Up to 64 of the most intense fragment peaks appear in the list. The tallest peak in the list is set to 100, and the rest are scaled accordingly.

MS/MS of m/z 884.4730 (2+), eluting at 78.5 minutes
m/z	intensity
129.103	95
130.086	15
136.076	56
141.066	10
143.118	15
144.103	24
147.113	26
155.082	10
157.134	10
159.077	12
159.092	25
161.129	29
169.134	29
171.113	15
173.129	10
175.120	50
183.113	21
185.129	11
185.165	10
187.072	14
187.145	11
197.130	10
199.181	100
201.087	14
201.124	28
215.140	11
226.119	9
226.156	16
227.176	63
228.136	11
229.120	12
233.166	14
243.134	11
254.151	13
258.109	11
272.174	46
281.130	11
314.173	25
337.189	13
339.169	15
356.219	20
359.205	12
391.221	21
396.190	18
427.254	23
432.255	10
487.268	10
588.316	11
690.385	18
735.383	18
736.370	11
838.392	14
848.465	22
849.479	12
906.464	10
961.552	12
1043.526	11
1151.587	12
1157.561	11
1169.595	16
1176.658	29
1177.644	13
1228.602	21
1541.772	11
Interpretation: LIEALANHTDWLTE[+14.0157]K
Est. probability: 85%
Other contenders: none
Mods: methylation on E14; Elemental formula: C80H126N20O25; Precursor error: +6.3 ppm; Intensity explained: 38%; Source protein: Elongation factor G (fusA, Q1Q141); Residues: 213-227; Residues whose order the peaks leave open: T9-D10, W11-L12, T13-E14
Assignments:
129.103	95	y1-H2O
130.086	15	y1-NH3
136.076	56	?
141.066	10	?
143.118	15	?
144.103	24	?
147.113	26	y1
155.082	10	?
157.134	10	?
159.077	12	?
159.092	25	immonium W
161.129	29	?
169.134	29	?
171.113	15	?
173.129	10	?
175.120	50	?
183.113	21	?
185.129	11	?
185.165	10	?
187.072	14	?
187.145	11	?
197.130	10	?
199.181	100	a2
201.087	14	?
201.124	28	?
215.140	11	?
226.119	9	?
226.156	16	?
227.176	63	b2
228.136	11	?
229.120	12	?
233.166	14	?
243.134	11	?
254.151	13	?
258.109	11	?
272.174	46	?
281.130	11	?
314.173	25	IEA internal
337.189	13	?
339.169	15	?
356.219	20	b3
359.205	12	?
391.221	21	y3
396.190	18	?
427.254	23	b4
432.255	10	?
487.268	10	?
588.316	11	?
690.385	18	y5
735.383	18	?
736.370	11	?
838.392	14	?
848.465	22	?
849.479	12	?
906.464	10	y7
961.552	12	?
1043.526	11	y8
1151.587	12	?
1157.561	11	y9
1169.595	16	?
1176.658	29	?
1177.644	13	?
1228.602	21	y10
1541.772	11	y13

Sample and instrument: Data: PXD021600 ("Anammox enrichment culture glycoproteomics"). Species listed for the study: Candidatus Kuenenia stuttgartensis and Candidatus Brocadia sapporoensis. Sample conditions: material: enrichment culture biomass. Cleaved with trypsin. The mass spectrometer used was Q Exactive, with HCD as the fragmentation method.